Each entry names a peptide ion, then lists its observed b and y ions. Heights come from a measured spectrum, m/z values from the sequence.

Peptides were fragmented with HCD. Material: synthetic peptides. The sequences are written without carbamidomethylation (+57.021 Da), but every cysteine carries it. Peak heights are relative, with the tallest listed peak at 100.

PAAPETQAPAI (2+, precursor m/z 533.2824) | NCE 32
132.102 [56][y1] 169.097 [66][b2] 203.139 [15][y2] 240.134 [24][b3] 300.192 [100][y3] 371.229 [15][y4]
695.336 [33][b7] 766.373 [39][b8] 934.463 [24][b10]

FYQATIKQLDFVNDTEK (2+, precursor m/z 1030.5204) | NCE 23
147.113 [4][y1] 276.155 [11][y2] 377.203 [35][y3] 439.198 [13][b3] 492.230 [8][y4] 510.235 [16][b4]
606.273 [29][y5] 611.282 [19][b5] 668.841 [3][y11^2+] 705.341 [15][y6] 724.366 [26][b6] 725.383 [10][y12^2+]
811.425 [15][y14^2+] 852.410 [92][y7] 875.455 [28][y15^2+] 892.946 [3][b15^2+] 956.986 [9][y16^2+] 957.468 [18][b16^2+]
967.437 [29][y8] 980.520 [19][b8] 1080.521 [23][y9] 1093.604 [24][b9] 1208.631 [100][b10] 1336.674 [58][y11]
1355.699 [5][b11] 1449.758 [15][y12] 1454.768 [14][b12] 1550.806 [4][y13] 1683.838 [13][b14]

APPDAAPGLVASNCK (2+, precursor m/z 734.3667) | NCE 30
147.113 [2][y1] 169.097 [33][b2] 266.150 [2][b3] 307.143 [4][y2] 381.177 [10][b4] 421.186 [3][y3]
452.214 [23][b5] 473.245 [2][y9^2+] 508.218 [7][y4] 508.763 [1][y10^2+] 523.251 [33][b6] 579.255 [12][y5]
620.304 [1][b7] 650.322 [11][y13^2+] 678.324 [7][y6] 698.848 [100][y14^2+] 790.409 [2][b9] 791.408 [2][y7]
848.429 [4][y8] 889.478 [3][b10] 945.482 [79][y9] 1016.519 [16][y10] 1087.556 [10][y11] 1202.583 [6][y12]
1299.636 [62][y13] 1321.620 [1][b14]

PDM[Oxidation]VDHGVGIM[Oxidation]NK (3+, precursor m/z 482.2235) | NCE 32
147.113 [30][y1] 213.087 [41][b2] 261.156 [42][y2] 356.142 [87][b6^2+] 360.122 [32][b3] 384.653 [100][b7^2+]
408.191 [29][y3] 434.187 [5][b8^2+] 436.226 [33][y8^2+] 459.191 [5][b4] 462.698 [34][b9^2+] 493.740 [10][y9^2+]
519.240 [12][b10^2+] 521.275 [11][y4] 543.274 [16][y10^2+] 574.218 [40][b5] 578.297 [83][y5] 592.757 [5][b11^2+]
616.792 [12][y11^2+] 674.305 [59][y12^2+] 677.365 [26][y6] 734.387 [62][y7] 768.298 [15][b7] 867.367 [5][b8]
871.445 [10][y8] 924.388 [16][b9] 986.472 [14][y9] 1037.472 [12][b10]

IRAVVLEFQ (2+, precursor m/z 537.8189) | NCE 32
147.076 [54][y1] 270.187 [2][b5^2+] 270.192 [2][b2] 294.145 [35][y2] 326.729 [1][b6^2+] 341.230 [1][b3]
391.250 [1][b7^2+] 423.187 [1][y3] 440.298 [5][b4] 536.271 [1][y4] 539.366 [18][b5] 652.450 [25][b6]
781.493 [100][b7] 928.561 [30][b8]

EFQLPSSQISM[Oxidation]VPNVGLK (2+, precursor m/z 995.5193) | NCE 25
147.113 [4][y1] 260.197 [2][y2] 277.118 [3][b2] 317.218 [25][y3] 405.177 [100][b3] 416.287 [4][y4]
518.261 [36][b4] 530.330 [2][y5] 615.314 [3][b5] 627.382 [74][y6] 644.850 [1][y12^2+] 702.346 [1][b6]
726.451 [10][y7] 736.893 [75][y14^2+] 789.378 [3][b7] 793.435 [24][y15^2+] 857.464 [4][y16^2+] 873.486 [5][y8]
917.436 [5][b8] 930.998 [1][y17^2+] 960.518 [29][y9] 1030.520 [9][b9] 1073.602 [12][y10] 1117.552 [1][b10]
1201.661 [6][y11] 1264.588 [2][b11] 1288.693 [5][y12] 1363.656 [9][b12] 1375.725 [5][y13] 1472.778 [95][y14]
1574.752 [1][b14] 1585.862 [6][y15] 1673.820 [2][b15] 1713.920 [1][y16] 1843.926 [1][b17]

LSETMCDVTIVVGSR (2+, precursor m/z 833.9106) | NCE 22
175.119 [9][y1] 201.123 [8][b2] 319.172 [63][y3] 418.241 [51][y4] 431.214 [23][b4] 517.309 [63][y5]
562.254 [20][b5] 630.393 [28][y6] 669.331 [6][y12^2+] 722.285 [8][b6] 731.441 [51][y7] 733.853 [27][y13^2+]
837.312 [8][b7] 936.380 [20][b8] 945.536 [30][y9] 1037.428 [7][b9] 1105.567 [100][y10] 1150.512 [19][b10]
1236.608 [38][y11] 1249.580 [10][b11] 1337.655 [24][y12] 1348.649 [23][b12]

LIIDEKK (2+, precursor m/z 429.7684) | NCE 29
147.113 [38][y1] 227.175 [25][b2] 275.208 [20][y2] 373.226 [10][y6^2+] 404.250 [5][y3] 519.277 [13][y4]
632.361 [100][y5] 745.445 [45][y6]

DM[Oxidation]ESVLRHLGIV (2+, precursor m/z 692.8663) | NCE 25
118.086 [5][y1] 231.170 [6][y2] 263.070 [5][b2] 392.112 [5][b3] 401.276 [7][y4] 492.732 [8][b8^2+]
497.314 [3][y9^2+] 538.335 [5][y5] 549.274 [39][b9^2+] 561.835 [3][y10^2+] 577.785 [35][b10^2+] 634.327 [100][b11^2+]
635.353 [22][y11^2+] 694.436 [9][y6] 807.520 [8][y7] 847.398 [5][b7] 984.457 [7][b8] 993.620 [4][y9]
1122.663 [5][y10]

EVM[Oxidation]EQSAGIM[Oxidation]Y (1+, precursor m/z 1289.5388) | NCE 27
229.118 [3][b2] 329.117 [100][y2] 376.154 [46][b3] 442.201 [15][y3] 499.222 [19][y4] 505.196 [27][b4]
570.259 [37][y5] 633.255 [48][b5] 657.291 [56][y6] 720.287 [52][b6] 785.350 [20][y7] 791.324 [36][b7]
848.345 [79][b8] 914.392 [7][y8] 961.430 [58][b9] 1061.428 [9][y9] 1108.465 [17][b10]